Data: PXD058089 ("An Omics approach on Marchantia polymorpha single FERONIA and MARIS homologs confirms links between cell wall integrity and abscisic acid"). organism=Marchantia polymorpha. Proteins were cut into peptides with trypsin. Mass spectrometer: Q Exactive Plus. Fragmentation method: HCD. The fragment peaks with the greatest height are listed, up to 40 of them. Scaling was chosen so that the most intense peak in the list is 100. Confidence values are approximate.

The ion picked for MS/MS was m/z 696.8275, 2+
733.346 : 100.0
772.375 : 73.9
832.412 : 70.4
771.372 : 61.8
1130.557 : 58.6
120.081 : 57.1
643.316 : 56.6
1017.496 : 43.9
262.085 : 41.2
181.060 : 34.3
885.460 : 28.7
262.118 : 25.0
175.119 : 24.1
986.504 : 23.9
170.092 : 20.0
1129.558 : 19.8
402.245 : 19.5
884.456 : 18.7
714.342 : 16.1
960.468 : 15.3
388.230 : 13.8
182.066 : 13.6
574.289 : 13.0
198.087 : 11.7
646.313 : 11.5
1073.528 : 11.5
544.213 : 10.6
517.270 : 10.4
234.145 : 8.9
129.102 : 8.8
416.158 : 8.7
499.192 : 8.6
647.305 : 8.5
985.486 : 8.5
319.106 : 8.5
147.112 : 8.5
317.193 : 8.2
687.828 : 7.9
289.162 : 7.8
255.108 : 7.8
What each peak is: y1 +R = 175.119, y3 +AA = 317.193, y4 +A = 388.230, y5 +E = 517.270, y6 +E = 646.313, y7 +S = 733.346, y8 +V = 832.412, y9 +Q = 960.468, y10 +G = 1017.496, b3 +GGF = 262.118, b5-NH3 = 416.158, b6-NH3 = 544.213, p-H2O++ = 687.828, Imm-F = 120.081
Plausible peptides:
1. GGFNGQVSEEAAAR: secure
Mods: none; Elemental formula: C57H89N19O22; Theoretical neutral mass: 1391.6430 Da; Share of listed intensity explained: 40%; Backbone bonds with an ion: 10 of 13; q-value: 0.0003; From protein: Uncharacterized protein (AXG93_1478s1110, A0A176VKS8); Position in protein: 246-259; Precursor neutral mass: 1391.640 Da